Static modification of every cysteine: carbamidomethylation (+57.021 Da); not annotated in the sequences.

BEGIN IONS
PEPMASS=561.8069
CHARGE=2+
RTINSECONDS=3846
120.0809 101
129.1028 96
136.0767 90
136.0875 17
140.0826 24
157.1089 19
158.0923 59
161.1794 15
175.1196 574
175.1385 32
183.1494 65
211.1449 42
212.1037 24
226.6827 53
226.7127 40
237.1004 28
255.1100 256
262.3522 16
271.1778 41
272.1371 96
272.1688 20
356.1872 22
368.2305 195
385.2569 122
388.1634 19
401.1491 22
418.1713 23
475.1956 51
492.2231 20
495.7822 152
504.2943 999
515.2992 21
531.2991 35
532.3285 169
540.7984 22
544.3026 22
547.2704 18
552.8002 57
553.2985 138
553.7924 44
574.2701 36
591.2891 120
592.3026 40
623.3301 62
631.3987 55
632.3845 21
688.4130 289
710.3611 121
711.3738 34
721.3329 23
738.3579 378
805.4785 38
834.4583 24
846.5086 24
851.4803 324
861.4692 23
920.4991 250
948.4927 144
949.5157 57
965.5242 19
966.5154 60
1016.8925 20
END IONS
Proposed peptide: DRYGVFPLR
Est. probability: 99%
Molecular formula: C52H79N15O13
Monoisotopic mass: 1121.5982 Da
Precursor mass error: +1.0 ppm
Cleavages seen: 7 of 8
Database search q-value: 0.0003
Source protein: DNA topoisomerase 2-beta (TOP2B, Q02880)
Protein positions: 500-508
Measured neutral mass: 1121.599 Da
Order not shown by the fragments: P7-L8
Ion assignments: imm. F = 120.0809, imm. Y = 136.0767, y1-H2O = 157.1089, y1-NH3 = 158.0923, y1 = 175.1196, internal-PL-CO = 183.1494, internal-PL = 211.1449, b2-NH3 = 255.1100, y2-NH3 = 271.1778, b2 = 272.1371, y3-NH3 = 368.2305, y3 = 385.2569, b3-NH3 = 418.1713, b4-NH3 = 475.1956, b4 = 492.2231, y8-NH3²⁺ = 495.7822, y8²⁺ = 504.2943, y4-NH3 = 515.2992, y4 = 532.3285, prec-H2O²⁺ = 552.8002, prec-NH3²⁺ = 553.2985, b5-NH3 = 574.2701, b5 = 591.2891, y5 = 631.3987, y6 = 688.4130, a6 = 710.3611, b6-NH3 = 721.3329, b6 = 738.3579, y7-NH3 = 834.4583, y7 = 851.4803, a8 = 920.4991, b8 = 948.4927

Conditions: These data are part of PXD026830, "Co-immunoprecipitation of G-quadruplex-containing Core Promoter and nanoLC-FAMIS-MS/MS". Organism of origin: Homo sapiens. Conditions of this sample: strain: HEK293T; material: nuclear extract; extract: pull-down with biotinylated G4-containing core promoter DNA; treatment: TMPyP4; dose: 20 µM. Proteolysis: trypsin. Data were collected with HCD fragmentation on Orbitrap Exploris 480.